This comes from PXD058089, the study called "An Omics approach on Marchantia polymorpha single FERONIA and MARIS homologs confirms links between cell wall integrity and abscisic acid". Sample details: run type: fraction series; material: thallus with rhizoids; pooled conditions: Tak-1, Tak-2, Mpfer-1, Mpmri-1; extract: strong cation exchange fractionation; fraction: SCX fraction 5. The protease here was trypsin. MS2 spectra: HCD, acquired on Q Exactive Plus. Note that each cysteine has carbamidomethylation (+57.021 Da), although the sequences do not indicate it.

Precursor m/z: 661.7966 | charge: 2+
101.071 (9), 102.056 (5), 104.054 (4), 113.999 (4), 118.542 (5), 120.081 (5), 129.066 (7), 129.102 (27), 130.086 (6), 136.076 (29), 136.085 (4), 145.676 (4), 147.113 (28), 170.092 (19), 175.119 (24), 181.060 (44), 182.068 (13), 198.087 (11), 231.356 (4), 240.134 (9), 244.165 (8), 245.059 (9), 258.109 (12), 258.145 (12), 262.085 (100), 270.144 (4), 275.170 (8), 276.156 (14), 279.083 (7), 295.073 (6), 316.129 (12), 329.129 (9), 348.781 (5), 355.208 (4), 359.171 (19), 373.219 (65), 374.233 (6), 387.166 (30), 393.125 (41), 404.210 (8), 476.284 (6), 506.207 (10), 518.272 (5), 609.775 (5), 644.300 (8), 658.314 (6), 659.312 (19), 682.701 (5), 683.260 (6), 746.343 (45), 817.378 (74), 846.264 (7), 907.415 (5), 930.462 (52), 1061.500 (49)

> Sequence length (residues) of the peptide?
It has 12 residues.

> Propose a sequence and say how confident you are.
NM(ox)MLASGNDPTR
Conf.: 0.99

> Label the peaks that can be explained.
262.085 -> b2 | 817.378 -> y8 | 373.219 -> y3 | 930.462 -> y9 | 1061.500 -> y10 | 746.343 -> y7 | 393.125 -> b3 | 175.119 -> y1 | 659.312 -> y6 | 198.087 -> b2-64 | 506.207 -> b4 | 329.129 -> b3-64 | 245.059 -> b2-17 | 279.083 -> internal-M(ox)M | 104.054 -> immonium M | 355.208 -> y3-18